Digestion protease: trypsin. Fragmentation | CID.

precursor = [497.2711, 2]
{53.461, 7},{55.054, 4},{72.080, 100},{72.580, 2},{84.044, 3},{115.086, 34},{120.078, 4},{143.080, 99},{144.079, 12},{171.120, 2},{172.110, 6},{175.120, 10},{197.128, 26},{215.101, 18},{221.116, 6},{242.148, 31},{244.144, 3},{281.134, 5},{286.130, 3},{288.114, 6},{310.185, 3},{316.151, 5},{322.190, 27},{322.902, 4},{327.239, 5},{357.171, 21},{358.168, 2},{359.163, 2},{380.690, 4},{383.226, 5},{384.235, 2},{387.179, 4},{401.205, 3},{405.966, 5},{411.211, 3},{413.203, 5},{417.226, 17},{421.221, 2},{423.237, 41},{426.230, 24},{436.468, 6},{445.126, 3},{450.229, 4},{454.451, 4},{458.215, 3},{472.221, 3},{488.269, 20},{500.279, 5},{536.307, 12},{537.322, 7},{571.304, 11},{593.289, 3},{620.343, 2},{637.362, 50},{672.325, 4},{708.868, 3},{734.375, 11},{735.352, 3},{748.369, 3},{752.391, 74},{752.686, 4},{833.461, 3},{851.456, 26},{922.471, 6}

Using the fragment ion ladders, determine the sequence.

The precursor, m/z 497.2711 with charge state 2+, has neutral mass 992.528 Da.

With water plus a proton (19.018) as the starting point, the y ladder from the C-terminus reads:
y1 175.120: +156.102 = R
y2 322.190: +147.070 = F
y3 423.237: +101.047 = T
y4 536.307: +113.070 = L/I
y5 637.362: +101.055 = T
y6 752.391: +115.029 = D
y7 851.456: +99.065 = V
Remainder from the last y ion to MH+: 142.08 = maybe A + A

Reading the b ions from the N-terminus, with a proton (1.007) as the start:
b2 143.080: +142.073 = maybe A + A
b3 242.148: +99.068 = V
b4 357.171: +115.023 = D
b5 458.215: +101.044 = T
b6 571.304: +113.089 = L/I
Mass difference, last b ion to MH+ minus H2O: 404.22 = a gap, left open

What the steps support is [142.073 Da]VDTLTFR; they leave the rest open. L stands for leucine or isoleucine, which have the same mass.

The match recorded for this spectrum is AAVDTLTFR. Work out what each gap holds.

142.073 Da is AA, whose residues add up to 142.074.
Whole peptide: calculated 992.529 Da, measured 992.528.

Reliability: 99%
Labelled peaks: y(1) at 175.120, y(2) at 322.190, y(3) at 423.237, y(4) at 536.307, y(5) at 637.362, y(6) at 752.391, y(7) at 851.456, y(7)++ at 426.230, b(2) at 143.080, b(3) at 242.148, b(4) at 357.171, b(5) at 458.215, b(6) at 571.304, y(5)-NH3 at 620.343, y(5)-H2O++ at 310.185, y(6)-H2O at 734.375, y(6)-NH3 at 735.352, y(7)-H2O at 833.461, y(7)-H2O++ at 417.226, a(2) at 115.086, prec-H2O++ at 488.269, internal-VD at 215.101, Imm-V at 72.080, Imm-F at 120.078